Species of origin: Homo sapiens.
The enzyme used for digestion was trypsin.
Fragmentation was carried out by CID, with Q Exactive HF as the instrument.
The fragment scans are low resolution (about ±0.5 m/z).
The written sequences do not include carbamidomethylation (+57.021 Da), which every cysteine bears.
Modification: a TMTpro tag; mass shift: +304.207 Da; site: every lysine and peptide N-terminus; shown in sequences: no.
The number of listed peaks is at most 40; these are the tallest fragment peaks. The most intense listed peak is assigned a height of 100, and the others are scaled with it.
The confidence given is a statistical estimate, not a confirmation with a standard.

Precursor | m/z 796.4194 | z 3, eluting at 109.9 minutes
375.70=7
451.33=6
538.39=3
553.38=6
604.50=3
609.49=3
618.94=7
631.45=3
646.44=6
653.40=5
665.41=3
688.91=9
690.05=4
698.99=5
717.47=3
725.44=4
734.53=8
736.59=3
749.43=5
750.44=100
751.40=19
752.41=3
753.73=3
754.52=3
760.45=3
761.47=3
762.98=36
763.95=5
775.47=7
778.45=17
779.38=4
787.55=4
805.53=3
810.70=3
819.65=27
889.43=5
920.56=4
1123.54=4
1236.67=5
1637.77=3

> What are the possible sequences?
DLLENSM[+15.9949]LCAGIPDSK (firm)

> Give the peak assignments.
750.44 y4 | 762.98 b11++ | 819.65 b12++ | 751.40 y4 isotope | 734.53 b10++ | 775.47 b4 | 618.94 b8++ | 375.70 y4++ | 646.44 b3 | 451.33 y1 | 653.40 y3 | 1236.67 b8 | 889.43 b5 | 698.99 b9++ | 1123.54 b7 | 920.56 y6 | 725.44 b10-H2O++ | 538.39 y2 | 1637.77 b12

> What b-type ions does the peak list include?
b3, b4, b5, b7, b8, b9, b10, b11 and b12.

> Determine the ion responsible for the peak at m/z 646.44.
Peak at m/z 646.44, assigned b3: the first 3 residues (DLL), charge 1+.

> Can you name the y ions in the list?
y1, y2, y3, y4 and y6.